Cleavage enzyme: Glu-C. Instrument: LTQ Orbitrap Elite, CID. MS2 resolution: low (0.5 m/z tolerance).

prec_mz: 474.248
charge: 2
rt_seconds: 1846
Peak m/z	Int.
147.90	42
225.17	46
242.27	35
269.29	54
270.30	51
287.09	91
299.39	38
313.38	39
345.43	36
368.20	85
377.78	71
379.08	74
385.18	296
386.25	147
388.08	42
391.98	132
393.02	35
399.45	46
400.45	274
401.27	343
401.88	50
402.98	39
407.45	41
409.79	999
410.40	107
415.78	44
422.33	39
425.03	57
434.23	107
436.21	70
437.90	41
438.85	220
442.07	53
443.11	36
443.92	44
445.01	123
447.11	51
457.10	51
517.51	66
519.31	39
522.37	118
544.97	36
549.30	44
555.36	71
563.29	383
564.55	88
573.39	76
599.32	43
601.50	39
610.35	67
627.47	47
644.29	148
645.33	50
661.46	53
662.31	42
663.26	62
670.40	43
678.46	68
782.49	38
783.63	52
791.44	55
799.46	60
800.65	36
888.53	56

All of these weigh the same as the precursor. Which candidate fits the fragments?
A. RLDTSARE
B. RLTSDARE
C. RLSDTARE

Answer: A, RLDTSARE.

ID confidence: confident
Labelled peaks:
* 563.29 = y5
* 678.46 = y6
* 791.44 = y7
* 385.18 = b3
* 573.39 = b5
* 644.29 = b6
* 368.20 = b3-NH3
* 555.36 = b5-H2O
* 782.49 = b7-H2O
* 242.27 = a2
* 287.09 = y2-NH3 or b5++
* 645.33 = b6 iso1